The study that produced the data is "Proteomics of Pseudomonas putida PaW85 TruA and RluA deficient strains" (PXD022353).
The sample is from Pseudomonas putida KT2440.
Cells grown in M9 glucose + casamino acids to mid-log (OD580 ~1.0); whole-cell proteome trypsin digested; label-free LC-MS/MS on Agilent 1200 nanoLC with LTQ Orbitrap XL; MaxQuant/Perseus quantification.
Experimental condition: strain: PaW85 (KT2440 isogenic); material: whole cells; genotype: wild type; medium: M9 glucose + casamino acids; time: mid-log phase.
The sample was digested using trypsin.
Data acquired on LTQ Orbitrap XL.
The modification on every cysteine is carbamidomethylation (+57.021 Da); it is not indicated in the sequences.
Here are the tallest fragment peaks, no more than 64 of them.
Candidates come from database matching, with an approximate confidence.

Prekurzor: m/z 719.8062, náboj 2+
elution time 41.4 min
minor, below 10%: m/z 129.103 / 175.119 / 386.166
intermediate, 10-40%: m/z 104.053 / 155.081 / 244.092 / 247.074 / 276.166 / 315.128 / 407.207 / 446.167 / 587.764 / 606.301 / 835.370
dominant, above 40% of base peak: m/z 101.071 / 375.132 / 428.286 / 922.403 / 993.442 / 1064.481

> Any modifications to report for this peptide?
No.

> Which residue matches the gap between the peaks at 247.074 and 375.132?
A difference of 128.058 is observed; it matches glutamine (Q), residue mass 128.059.

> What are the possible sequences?
1. MDQAASNDQAMTR | very high

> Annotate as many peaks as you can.
imm. Q = 101.071, imm. M = 104.053, y1 = 175.119, internal-DQ = 244.092, b2 = 247.074, y2 = 276.166, internal-DQA = 315.128, b3 = 375.132, internal-DQAA = 386.166, y3 = 407.207, b4 = 446.167, y11-H2O 2+ = 587.764, y5 = 606.301, y7 = 835.370, y8 = 922.403, y9 = 993.442, y10 = 1064.481

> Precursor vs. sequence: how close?
+0.1 ppm, based on a calculated m/z of 719.8061.